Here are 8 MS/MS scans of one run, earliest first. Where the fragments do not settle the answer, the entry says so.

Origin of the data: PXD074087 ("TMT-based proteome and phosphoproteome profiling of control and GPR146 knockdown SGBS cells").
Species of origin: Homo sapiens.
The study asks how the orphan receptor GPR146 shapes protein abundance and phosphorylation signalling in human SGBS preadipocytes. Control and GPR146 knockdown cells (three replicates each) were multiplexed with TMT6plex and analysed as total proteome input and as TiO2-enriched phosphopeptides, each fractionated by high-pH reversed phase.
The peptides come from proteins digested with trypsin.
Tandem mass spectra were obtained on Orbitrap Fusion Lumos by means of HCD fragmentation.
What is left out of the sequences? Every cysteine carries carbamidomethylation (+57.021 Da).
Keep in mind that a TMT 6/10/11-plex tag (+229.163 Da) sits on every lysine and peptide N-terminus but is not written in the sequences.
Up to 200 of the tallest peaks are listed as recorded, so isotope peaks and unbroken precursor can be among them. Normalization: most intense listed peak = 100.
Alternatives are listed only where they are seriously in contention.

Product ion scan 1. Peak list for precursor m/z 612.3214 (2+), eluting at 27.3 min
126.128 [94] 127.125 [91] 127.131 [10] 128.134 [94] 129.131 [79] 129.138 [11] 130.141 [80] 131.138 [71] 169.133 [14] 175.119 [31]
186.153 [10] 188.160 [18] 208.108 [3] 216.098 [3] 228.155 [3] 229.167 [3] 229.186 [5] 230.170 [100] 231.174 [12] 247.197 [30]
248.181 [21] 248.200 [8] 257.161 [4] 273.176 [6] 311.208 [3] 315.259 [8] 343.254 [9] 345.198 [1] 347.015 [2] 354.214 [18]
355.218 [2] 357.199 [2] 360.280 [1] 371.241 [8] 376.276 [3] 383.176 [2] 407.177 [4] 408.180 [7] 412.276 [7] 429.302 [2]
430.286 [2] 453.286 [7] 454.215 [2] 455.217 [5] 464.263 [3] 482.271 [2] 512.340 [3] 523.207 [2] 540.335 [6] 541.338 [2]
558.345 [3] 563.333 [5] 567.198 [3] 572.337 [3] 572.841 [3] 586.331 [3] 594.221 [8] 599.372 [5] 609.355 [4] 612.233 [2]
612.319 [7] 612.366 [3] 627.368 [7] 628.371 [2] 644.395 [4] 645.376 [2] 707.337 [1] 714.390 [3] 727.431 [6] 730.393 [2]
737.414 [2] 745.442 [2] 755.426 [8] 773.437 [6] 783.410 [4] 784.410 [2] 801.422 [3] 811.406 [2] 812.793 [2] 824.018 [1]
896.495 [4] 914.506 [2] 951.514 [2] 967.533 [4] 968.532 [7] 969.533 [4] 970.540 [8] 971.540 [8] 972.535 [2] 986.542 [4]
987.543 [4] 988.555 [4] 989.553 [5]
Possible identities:
- IS(ph)QSQPVR - good, 85%
- ISQS(ph)QPVR - speculative, 15%
Matched peaks (first sequence): 126.128 [reporter], 127.125 [reporter], 127.131 [reporter], 128.134 [reporter], 129.131 [reporter], 129.138 [reporter], 130.141 [reporter], 131.138 [reporter], 175.119 [y1], 230.170 [tag ion], 231.174 [tag ion M+1], 257.161 [y2-NH3], 315.259 [a1], 343.254 [b1], 354.214 [y3-NH3], 355.218 [y3-NH3 M+1], 371.241 [y3], 412.276 [b2-H3PO4], 482.271 [y4-NH3], 540.335 [b3-H3PO4], 541.338 [b3-H3PO4 M+1], 563.333 [p-H3PO4 2+], 586.331 [y5], 612.319 [p 2+], 627.368 [b4-H3PO4], 628.371 [b4-H3PO4 M+1], 707.337 [b4-H2O], 714.390 [y6], 755.426 [b5-H3PO4], 783.410 [y7-H3PO4], 784.410 [y7-H3PO4 M+1]

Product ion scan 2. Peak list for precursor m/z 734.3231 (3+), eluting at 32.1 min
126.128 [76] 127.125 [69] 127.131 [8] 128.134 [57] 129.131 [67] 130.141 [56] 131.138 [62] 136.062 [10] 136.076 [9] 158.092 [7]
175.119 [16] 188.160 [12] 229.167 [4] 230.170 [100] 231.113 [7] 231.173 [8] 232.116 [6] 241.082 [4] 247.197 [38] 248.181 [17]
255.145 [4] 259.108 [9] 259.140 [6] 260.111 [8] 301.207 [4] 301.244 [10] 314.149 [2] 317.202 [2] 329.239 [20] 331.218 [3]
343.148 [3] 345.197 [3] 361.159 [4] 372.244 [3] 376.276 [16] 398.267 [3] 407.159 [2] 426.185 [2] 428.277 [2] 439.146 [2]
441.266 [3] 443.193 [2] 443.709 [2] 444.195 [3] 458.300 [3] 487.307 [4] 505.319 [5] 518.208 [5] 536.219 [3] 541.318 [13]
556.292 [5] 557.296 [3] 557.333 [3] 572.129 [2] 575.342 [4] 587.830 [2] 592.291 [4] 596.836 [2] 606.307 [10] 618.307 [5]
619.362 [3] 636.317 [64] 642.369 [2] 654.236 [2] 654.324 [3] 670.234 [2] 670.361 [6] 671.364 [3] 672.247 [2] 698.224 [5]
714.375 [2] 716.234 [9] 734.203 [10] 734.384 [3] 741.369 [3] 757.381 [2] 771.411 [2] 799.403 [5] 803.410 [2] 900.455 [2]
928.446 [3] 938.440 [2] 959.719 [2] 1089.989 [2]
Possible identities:
- VPDEEENEES(ph)DNEK - firm, 99%
Matched peaks: 126.128 [reporter], 127.125 [reporter], 127.131 [reporter], 128.134 [reporter], 129.131 [reporter], 130.141 [reporter], 131.138 [reporter], 230.170 [tag ion], 231.173 [tag ion M+1], 301.244 [a1], 329.239 [b1], 376.276 [y1], 487.307 [y2-H2O], 505.319 [y2], 541.318 [b3], 619.362 [y3], 642.369 [a4], 670.361 [b4], 671.364 [b4 M+1], 771.411 [a5], 799.403 [b5], 803.410 [y5-H3PO4], 900.455 [a6], 928.446 [b6]

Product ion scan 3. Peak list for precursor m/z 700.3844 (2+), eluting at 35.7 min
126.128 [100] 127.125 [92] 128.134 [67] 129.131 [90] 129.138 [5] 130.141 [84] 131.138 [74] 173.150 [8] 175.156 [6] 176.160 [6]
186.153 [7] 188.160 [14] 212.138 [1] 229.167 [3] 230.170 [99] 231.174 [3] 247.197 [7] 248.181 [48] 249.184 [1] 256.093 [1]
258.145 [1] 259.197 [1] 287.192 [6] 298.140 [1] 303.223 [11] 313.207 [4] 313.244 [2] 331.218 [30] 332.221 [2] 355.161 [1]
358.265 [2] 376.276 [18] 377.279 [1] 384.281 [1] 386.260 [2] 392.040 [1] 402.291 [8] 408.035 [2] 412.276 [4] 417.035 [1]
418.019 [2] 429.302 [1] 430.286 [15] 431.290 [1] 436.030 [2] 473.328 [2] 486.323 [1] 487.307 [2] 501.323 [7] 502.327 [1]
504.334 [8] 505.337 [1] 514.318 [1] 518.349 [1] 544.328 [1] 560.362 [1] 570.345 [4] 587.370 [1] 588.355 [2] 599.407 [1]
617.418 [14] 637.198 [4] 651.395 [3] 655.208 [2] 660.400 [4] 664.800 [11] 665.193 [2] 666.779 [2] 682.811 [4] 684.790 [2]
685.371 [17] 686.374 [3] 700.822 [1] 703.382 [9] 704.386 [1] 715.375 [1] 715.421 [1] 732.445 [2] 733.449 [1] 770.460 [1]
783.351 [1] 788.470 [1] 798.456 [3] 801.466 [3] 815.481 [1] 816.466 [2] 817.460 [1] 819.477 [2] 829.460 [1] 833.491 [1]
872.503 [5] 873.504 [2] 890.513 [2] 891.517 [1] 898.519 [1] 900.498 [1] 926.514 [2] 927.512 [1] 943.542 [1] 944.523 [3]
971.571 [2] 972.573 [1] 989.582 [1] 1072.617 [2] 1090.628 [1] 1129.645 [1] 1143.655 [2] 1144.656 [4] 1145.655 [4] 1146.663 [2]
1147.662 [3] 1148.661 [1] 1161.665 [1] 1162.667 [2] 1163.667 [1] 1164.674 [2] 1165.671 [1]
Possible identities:
- TVAS(ph)DLQK - firm, 99%
Matched peaks: 126.128 [reporter], 127.125 [reporter], 128.134 [reporter], 129.131 [reporter], 129.138 [reporter], 130.141 [reporter], 131.138 [reporter], 230.170 [tag ion], 231.174 [tag ion M+1], 303.223 [a1], 331.218 [b1], 332.221 [b1 M+1], 358.265 [y1-H2O], 376.276 [y1], 377.279 [y1 M+1], 402.291 [a2], 412.276 [b2-H2O], 430.286 [b2], 431.290 [b2 M+1], 473.328 [a3], 486.323 [y2-H2O], 487.307 [y2-NH3], 501.323 [b3], 502.327 [b3 M+1], 504.334 [y2], 505.337 [y2 M+1], 570.345 [b4-H3PO4], 599.407 [y3-H2O], 617.418 [y3], 651.395 [p-H3PO4 2+], 685.371 [b5-H3PO4], 686.374 [b5-H3PO4 M+1], 715.421 [y4-NH3], 732.445 [y4], 733.449 [y4 M+1], 783.351 [b5], 798.456 [b6-H3PO4], 801.466 [y5-H3PO4], 872.503 [y6-H3PO4], 873.504 [y6-H3PO4 M+1], 926.514 [b7-H3PO4], 927.512 [b7-H3PO4 M+1], 971.571 [y7-H3PO4], 972.573 [y7-H3PO4 M+1]

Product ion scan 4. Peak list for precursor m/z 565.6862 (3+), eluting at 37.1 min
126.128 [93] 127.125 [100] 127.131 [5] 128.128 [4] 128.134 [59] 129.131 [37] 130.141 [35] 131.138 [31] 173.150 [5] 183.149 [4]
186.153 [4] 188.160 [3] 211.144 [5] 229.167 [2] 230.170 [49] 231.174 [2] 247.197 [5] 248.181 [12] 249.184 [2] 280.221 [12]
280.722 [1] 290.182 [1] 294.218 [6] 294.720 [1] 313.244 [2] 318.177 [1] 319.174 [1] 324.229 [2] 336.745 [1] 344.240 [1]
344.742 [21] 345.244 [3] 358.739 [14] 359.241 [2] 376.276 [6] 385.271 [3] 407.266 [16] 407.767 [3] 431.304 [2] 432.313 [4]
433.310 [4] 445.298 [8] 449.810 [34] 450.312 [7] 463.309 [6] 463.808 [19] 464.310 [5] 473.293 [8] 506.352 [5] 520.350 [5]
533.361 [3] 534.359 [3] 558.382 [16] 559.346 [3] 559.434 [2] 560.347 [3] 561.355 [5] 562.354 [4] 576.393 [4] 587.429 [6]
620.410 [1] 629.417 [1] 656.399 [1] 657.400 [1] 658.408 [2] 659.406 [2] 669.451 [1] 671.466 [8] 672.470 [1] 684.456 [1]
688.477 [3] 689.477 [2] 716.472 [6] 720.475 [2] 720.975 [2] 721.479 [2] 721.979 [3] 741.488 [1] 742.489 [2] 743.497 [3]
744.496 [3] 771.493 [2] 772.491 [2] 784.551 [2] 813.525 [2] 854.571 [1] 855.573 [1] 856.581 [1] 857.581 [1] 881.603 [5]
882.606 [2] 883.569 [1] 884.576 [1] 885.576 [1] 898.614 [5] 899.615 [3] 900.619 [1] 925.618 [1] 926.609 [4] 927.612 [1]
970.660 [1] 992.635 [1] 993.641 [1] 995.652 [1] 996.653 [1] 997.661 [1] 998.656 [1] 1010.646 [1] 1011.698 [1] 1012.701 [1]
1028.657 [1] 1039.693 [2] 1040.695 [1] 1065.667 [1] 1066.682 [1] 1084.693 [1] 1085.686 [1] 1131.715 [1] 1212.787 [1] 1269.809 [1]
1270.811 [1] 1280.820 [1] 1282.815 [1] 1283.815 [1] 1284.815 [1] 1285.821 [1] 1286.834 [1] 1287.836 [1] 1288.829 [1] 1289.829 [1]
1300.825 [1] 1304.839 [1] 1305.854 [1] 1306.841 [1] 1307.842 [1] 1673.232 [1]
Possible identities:
- KEPLIIS(ph)K - good, 85%
- KEPLILS(ph)K - speculative, 10%
Matched peaks (first sequence): 126.128 [reporter], 127.125 [reporter], 127.131 [reporter], 128.128 [reporter], 128.134 [reporter], 129.131 [reporter], 130.141 [reporter], 131.138 [reporter], 230.170 [tag ion], 231.174 [tag ion M+1], 294.218 [b1 2+], 294.720 [b1 2+ M+1], 324.229 [internal-PLI], 358.739 [b2 2+], 359.241 [b2 2+ M+1], 376.276 [y1], 407.266 [b3 2+], 407.767 [b3 2+ M+1], 445.298 [y2-H3PO4], 463.808 [b4 2+], 464.310 [b4 2+ M+1], 520.350 [b5 2+], 558.382 [y3-H3PO4], 559.434 [a1], 587.429 [b1], 671.466 [y4-H3PO4], 672.470 [y4-H3PO4 M+1], 688.477 [a2], 689.477 [a2 M+1], 716.472 [b2], 784.551 [y5-H3PO4], 813.525 [b3], 881.603 [y6-H3PO4], 882.606 [y6-H3PO4 M+1], 898.614 [a4], 899.615 [a4 M+1], 900.619 [a4 M+2], 926.609 [b4], 927.612 [b4 M+1], 1010.646 [y7-H3PO4], 1011.698 [a5], 1012.701 [a5 M+1], 1039.693 [b5], 1040.695 [b5 M+1]

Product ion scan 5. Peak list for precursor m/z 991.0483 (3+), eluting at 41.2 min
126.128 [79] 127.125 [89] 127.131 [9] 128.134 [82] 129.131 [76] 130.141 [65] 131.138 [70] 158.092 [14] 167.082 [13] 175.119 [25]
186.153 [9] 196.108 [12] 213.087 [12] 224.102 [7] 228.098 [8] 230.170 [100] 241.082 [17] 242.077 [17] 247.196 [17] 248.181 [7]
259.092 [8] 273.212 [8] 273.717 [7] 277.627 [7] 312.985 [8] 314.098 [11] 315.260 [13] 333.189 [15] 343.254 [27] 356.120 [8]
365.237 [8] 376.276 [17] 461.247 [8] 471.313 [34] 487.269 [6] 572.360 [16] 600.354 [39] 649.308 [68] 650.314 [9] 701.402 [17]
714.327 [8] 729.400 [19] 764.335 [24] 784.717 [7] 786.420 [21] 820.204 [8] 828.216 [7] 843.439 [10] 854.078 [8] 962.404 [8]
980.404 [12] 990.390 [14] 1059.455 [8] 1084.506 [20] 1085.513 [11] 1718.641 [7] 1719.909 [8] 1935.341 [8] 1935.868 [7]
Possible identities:
- LQEEGGGS(ph)DEEETGS(ph)PSEDGMQSAR - tentative, 40%
- LQEEGGGSDEEETGS(ph)PS(ph)EDGMQSAR - speculative, 25%
- LQEEGGGS(ph)DEEETGSPS(ph)EDGMQSAR - speculative, 20%
- LQEEGGGSDEEET(ph)GS(ph)PSEDGMQSAR - speculative, 5%
Matched peaks (first sequence): 126.128 [reporter], 127.125 [reporter], 127.131 [reporter], 128.134 [reporter], 129.131 [reporter], 130.141 [reporter], 131.138 [reporter], 158.092 [y1-NH3], 175.119 [y1], 230.170 [tag ion], 241.082 [internal-EE-H2O], 259.092 [internal-EE], 315.260 [a1], 333.189 [y3], 343.254 [b1], 461.247 [y4], 471.313 [b2], 572.360 [a3], 600.354 [b3], 649.308 [y6], 650.314 [y6 M+1], 701.402 [a4], 729.400 [b4], 764.335 [y7], 786.420 [b5], 843.439 [b6], 962.404 [y9-H2O], 980.404 [y9], 1059.455 [y10-H2O], 1084.506 [b9-H3PO4], 1085.513 [b9-H3PO4 M+1]

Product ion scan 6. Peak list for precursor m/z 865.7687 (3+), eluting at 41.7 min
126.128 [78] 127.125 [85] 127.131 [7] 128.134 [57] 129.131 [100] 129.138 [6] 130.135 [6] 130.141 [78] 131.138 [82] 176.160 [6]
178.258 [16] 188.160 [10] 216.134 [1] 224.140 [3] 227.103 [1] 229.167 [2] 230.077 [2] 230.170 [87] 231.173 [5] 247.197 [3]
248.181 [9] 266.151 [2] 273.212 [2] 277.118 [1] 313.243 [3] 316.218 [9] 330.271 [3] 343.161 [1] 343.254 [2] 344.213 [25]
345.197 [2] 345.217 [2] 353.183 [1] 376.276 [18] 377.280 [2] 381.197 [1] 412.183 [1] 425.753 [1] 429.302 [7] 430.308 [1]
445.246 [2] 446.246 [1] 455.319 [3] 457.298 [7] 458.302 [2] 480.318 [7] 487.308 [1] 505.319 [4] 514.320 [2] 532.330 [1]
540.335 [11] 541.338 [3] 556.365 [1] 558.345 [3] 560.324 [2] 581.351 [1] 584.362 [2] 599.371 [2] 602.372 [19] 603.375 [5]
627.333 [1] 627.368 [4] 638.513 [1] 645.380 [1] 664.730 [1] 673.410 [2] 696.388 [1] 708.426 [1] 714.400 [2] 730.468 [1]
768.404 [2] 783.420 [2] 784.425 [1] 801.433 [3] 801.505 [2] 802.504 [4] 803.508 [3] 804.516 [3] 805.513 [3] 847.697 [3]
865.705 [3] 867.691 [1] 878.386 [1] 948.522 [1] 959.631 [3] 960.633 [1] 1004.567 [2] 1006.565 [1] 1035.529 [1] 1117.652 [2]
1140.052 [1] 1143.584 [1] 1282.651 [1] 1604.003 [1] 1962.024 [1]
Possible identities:
- NLTSS(ph)SLNDIS(ph)DKPEK - tentative, 50%
- NLTSSS(ph)LNDIS(ph)DKPEK - speculative, 35%
- NLTS(ph)SSLNDIS(ph)DKPEK - speculative, 5%
Matched peaks (first sequence): 126.128 [reporter], 127.125 [reporter], 127.131 [reporter], 128.134 [reporter], 129.131 [reporter], 129.138 [reporter], 130.135 [reporter], 130.141 [reporter], 131.138 [reporter], 230.170 [tag ion], 231.173 [tag ion M+1], 316.218 [a1], 343.161 [internal-LND], 344.213 [b1], 345.217 [b1 M+1], 376.276 [y1], 377.280 [y1 M+1], 429.302 [a2], 430.308 [a2 M+1], 457.298 [b2], 458.302 [b2 M+1], 480.318 [y4 2+], 487.308 [y2-H2O], 505.319 [y2], 540.335 [b3-H2O], 541.338 [b3-H2O M+1], 558.345 [b3], 584.362 [y3-H2O], 602.372 [y3], 603.375 [y3 M+1], 627.368 [b4-H2O], 645.380 [b4], 714.400 [b5-H3PO4], 801.433 [b6-H3PO4], 959.631 [y4], 960.633 [y4 M+1], 1143.584 [b9-H3PO4]

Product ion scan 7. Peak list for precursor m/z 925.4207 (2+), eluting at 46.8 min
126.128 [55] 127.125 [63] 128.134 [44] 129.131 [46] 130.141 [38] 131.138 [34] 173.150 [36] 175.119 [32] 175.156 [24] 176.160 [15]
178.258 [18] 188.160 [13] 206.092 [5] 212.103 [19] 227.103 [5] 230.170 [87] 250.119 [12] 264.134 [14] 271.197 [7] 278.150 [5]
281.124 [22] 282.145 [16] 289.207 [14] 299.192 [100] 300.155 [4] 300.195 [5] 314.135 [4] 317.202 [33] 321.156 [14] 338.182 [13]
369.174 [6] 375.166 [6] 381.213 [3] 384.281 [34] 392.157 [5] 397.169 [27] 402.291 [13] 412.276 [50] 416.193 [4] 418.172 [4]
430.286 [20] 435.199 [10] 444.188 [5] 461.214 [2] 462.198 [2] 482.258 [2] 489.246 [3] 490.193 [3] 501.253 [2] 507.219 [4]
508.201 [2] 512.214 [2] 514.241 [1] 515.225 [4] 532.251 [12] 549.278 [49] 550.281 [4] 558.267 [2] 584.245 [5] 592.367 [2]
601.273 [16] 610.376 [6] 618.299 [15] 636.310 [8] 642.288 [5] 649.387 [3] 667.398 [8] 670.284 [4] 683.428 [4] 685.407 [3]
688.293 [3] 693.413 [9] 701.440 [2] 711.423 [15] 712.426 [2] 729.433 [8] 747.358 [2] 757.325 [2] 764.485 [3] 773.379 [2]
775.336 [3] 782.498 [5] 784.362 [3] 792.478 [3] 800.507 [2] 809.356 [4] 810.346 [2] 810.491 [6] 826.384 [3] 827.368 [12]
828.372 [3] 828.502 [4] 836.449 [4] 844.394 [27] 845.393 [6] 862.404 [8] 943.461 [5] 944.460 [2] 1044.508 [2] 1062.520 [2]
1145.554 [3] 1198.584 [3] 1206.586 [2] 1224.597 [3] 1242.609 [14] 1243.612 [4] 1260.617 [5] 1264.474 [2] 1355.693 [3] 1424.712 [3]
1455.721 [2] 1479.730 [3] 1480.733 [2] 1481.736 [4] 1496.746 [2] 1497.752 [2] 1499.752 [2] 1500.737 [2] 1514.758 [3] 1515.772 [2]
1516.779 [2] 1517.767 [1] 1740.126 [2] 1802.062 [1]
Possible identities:
- S(ph)LPTTVPES(ph)PNYR - firm, 99%
Matched peaks: 126.128 [reporter], 127.125 [reporter], 128.134 [reporter], 129.131 [reporter], 130.141 [reporter], 131.138 [reporter], 175.119 [y1], 230.170 [tag ion], 282.145 [internal-PTT-H2O], 300.155 [internal-PTT], 321.156 [y2-NH3], 338.182 [y2], 369.174 [a1], 375.166 [internal-PNY], 397.169 [b1], 412.276 [b2-H3PO4], 435.199 [y3-NH3], 482.258 [a2], 512.214 [y8-H2O 2+], 532.251 [y4-NH3], 549.278 [y4], 550.281 [y4 M+1], 610.376 [b4-H3PO4], 618.299 [y5-H3PO4], 711.423 [b5-H3PO4], 712.426 [b5-H3PO4 M+1], 810.491 [b6-H3PO4], 844.394 [y7-H3PO4], 845.393 [y7-H3PO4 M+1], 943.461 [y8-H3PO4], 944.460 [y8-H3PO4 M+1], 1044.508 [y9-H3PO4], 1145.554 [y10-H3PO4], 1242.609 [y11-H3PO4], 1243.612 [y11-H3PO4 M+1], 1355.693 [y12-H3PO4]

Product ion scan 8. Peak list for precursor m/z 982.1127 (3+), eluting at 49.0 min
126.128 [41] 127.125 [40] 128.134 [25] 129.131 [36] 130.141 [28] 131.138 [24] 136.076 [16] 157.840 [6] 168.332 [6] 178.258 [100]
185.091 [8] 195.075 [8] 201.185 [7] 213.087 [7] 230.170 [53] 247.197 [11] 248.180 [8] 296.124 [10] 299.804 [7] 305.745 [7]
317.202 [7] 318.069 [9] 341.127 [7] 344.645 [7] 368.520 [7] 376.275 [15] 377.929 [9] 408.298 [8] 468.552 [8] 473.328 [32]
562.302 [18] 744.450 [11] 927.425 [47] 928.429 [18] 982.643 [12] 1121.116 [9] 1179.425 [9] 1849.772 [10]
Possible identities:
- SASSYSDIEEIAT(ph)PDS(ph)SAPSSPK - speculative, 25%
- SASSYSDIEEIAT(ph)PDSS(ph)APSSPK - speculative, 20%
- SASSYSDIEEIAT(ph)PDSSAPSS(ph)PK - speculative, 10%
- SASSYSDIEEIATPDS(ph)S(ph)APSSPK - speculative, 10%
- something unlisted - speculative, 35%
Matched peaks (first sequence): 126.128 [reporter], 127.125 [reporter], 128.134 [reporter], 129.131 [reporter], 130.141 [reporter], 131.138 [reporter], 136.076 [immonium Y], 230.170 [tag ion], 317.202 [b1], 376.275 [y1], 473.328 [y2], 562.302 [b4], 744.450 [y5], 927.425 [b7], 928.429 [b7 M+1]